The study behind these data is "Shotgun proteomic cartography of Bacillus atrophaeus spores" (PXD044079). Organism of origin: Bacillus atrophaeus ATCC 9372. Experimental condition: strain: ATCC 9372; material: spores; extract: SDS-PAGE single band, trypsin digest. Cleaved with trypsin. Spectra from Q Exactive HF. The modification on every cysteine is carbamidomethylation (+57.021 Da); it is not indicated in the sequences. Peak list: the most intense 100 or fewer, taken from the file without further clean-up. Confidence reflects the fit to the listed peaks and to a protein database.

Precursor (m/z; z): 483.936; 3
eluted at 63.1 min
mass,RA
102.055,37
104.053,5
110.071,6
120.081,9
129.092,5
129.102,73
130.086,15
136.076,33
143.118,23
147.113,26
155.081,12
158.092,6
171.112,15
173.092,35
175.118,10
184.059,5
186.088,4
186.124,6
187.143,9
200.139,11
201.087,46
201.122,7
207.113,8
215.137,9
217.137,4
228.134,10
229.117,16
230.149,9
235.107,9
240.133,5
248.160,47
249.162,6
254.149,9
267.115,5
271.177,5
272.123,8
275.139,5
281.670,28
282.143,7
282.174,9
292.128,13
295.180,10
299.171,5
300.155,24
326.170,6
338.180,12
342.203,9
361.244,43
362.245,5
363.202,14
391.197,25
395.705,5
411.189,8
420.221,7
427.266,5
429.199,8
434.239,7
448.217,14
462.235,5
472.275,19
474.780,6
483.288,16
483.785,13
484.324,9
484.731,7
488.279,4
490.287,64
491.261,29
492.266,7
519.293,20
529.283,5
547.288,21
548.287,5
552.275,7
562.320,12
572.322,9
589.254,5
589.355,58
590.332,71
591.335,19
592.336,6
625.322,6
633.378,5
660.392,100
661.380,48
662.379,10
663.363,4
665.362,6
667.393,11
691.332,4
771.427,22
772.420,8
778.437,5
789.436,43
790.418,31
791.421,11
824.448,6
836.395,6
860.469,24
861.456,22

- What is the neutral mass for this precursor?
  1448.786 Da [(m/z − 1.00728) × 3].

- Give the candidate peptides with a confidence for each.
  AKAYGVAEAVELTK (confident, 99%)

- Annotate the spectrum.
  imm(E) at 102.055 | y1-H2O at 129.102 | y1-NH3 at 130.086 | imm(Y) at 136.076 | internal-VA-CO at 143.118 | y1 at 147.113 | internal-VA at 171.112 | internal-AE-CO at 173.092 | internal-LT-CO at 187.143 | b2 at 200.139 | internal-AE at 201.087 | internal-VE-CO at 201.122 | internal-AY-CO at 207.113 | internal-LT at 215.137 | internal-GVA at 228.134 | internal-VE at 229.117 | y2-H2O at 230.149 | internal-AY at 235.107 | y2 at 248.160 | y2 M+1 at 249.162 | b3-NH3 at 254.149 | b3 at 271.177 | internal-AEA at 272.123 | internal-VAE-H2O at 282.143 | internal-AYG at 292.128 | y5++ at 295.180 | internal-VAE at 300.155 | internal-VEL at 342.203 | y3 at 361.244 | y3 M+1 at 362.245 | internal-KAY at 363.202 | internal-AYGV at 391.197 | b8++ at 395.705 | internal-KAYG at 420.221 | internal-EAVE at 429.199 | b4 at 434.239 | y4-H2O at 472.275 | y4 at 490.287 | b5 at 491.261 | b5 M+1 at 492.266 | b6-H2O at 572.322 | y5 at 589.355 | b6 at 590.332 | b6 M+1 at 591.335 | b6 M+2 at 592.336 | y6 at 660.392 | y7-H2O at 771.427 | y7 at 789.436 | b8 at 790.418 | b8 M+1 at 791.421 | y8 at 860.469